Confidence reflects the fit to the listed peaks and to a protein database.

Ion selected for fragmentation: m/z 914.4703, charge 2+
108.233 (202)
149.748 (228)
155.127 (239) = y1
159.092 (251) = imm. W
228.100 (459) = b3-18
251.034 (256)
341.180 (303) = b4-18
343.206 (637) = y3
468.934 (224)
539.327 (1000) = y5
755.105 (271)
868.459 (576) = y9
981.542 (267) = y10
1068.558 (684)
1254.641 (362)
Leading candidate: GSTLSQWSLGNGTPVTSK[Label:13C(6)15N(2)]
Estimated confidence: 90%
Also possible: none found
Chemical formula: C72[13C]6H126N20[15N]2O28
Theoretical neutral mass: 1826.9254 Da
Precursor error: +0.4 ppm
Matched intensity: 63%
Bonds covered: 5 of 17
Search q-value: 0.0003
From protein: Endoplasmic reticulum metallopeptidase 1 (ERMP1, Q7Z2K6)
Position in protein: 809-826
Organism: Homo sapiens
Observed mass: 1826.926 Da
Order taken from the database: G1-S8, G10-T13, P14-V15, T16-S17

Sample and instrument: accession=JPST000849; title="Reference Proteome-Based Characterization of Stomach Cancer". Organism of origin: Homo sapiens. Sample conditions: strain: SNU-1; material: cells; health: stomach cancer; fraction: fraction 7. Digestion was done with trypsin. MS instrument: Q Exactive | fragmentation: HCD.